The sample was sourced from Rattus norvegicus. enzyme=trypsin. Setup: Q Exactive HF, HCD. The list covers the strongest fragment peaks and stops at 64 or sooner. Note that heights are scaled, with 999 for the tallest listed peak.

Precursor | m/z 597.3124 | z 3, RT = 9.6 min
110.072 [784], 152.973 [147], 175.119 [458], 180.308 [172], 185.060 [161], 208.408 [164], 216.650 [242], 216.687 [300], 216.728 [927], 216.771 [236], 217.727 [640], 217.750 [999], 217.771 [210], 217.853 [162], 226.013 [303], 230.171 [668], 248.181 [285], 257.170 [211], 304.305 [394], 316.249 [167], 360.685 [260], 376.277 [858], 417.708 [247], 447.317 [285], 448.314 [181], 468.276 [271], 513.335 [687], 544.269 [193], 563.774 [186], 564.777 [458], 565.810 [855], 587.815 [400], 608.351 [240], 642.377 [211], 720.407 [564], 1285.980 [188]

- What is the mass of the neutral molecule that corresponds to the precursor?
  It comes to 1788.915 Da, via (m/z − 1.00728) × 3.

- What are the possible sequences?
  [TMT6plex]-THHDNWQEHK[TMT6plex] (0.99)

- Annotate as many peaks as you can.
  - imm. H, 110.072
- whole tag, 230.171
- y2++, 257.170
- b4++, 360.685
- y1, 376.277
- b5++, 417.708
- b2, 468.276
- y2, 513.335
- y3, 642.377

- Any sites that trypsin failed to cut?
  No missed sites.